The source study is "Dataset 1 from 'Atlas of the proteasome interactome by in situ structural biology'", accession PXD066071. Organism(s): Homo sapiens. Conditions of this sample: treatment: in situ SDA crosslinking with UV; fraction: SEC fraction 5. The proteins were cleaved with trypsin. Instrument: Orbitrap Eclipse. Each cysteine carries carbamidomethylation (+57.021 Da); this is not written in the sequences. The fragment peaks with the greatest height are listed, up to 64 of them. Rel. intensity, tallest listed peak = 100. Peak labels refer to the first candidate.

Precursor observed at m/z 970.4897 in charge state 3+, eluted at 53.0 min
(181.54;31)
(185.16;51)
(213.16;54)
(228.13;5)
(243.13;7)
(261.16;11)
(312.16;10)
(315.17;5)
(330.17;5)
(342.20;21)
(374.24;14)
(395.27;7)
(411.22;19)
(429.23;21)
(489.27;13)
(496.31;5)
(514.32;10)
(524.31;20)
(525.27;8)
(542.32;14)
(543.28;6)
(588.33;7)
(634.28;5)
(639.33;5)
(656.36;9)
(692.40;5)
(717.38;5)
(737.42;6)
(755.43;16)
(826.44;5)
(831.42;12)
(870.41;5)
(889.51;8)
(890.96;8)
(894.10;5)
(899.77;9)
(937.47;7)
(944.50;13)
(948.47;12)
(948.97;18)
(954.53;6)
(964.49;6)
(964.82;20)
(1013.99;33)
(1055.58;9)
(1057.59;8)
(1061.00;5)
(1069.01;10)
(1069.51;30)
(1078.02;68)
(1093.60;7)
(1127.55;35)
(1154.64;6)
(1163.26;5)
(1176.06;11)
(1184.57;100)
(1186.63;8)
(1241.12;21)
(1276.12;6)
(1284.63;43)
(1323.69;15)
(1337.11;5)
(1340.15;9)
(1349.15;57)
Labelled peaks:
- 261.16: y2 +NK
- 374.24: y3 +L
- 489.27: y4 +D
- 588.33: y5 +V
- 717.38: y6 +E
- 831.42: y7 +N
- 944.50: y8 +L
- 1057.59: y9 +I
- 1186.63: y10 +E
- 1323.69: y11 +H
- 826.44: y14++ +NTL
- 890.96: y15++ +E
- 948.47: y16++ +D
- 1013.99: y17++ +M
- 1078.02: y18++ +Q
- 1127.55: y19++ +V
- 1184.57: y20++ +N
- 1241.12: y21++ +I
- 1284.63: y22++ +S
- 1349.15: y23++ +E
- 899.77: y23+++
- 937.47: y24+++ +L
- 213.16: b2 +VL
- 342.20: b3 +E
- 429.23: b4 +S
- 542.32: b5 +I
- 656.36: b6 +N
- 755.43: b7 +V
- 1069.01: y18-H2O++
- 1069.51: y18-NH3++
- 1176.06: y20-NH3++
- 1276.12: y22-NH3++
- 1340.15: y23-H2O++
- 411.22: b4-H2O
- 524.31: b5-H2O
- 639.33: b6-NH3
- 737.42: b7-H2O
- 185.16: a2
- 514.32: a5
- 964.49: precursor-H2O+++
- 964.82: precursor-NH3+++
- 228.13: internal IN
- 243.13: internal LE
- 312.16: internal LES-H2O
- 315.17: internal SIN
- 330.17: internal LES
- 948.97: y16++ isotope
Proposed peptide: VLESINVQMDENTLHEILNEVDLNK
Match probability: 99%
Could also be: -
Error: -0.5 ppm; Intensity explained: 87%; From protein: Glycerol-3-phosphate dehydrogenase, mitochondrial (GPD2, P43304); Residues: 651-675; Observed mass: 2908.447 Da; Order not fixed by the main ion series: N12-L14, N24-K25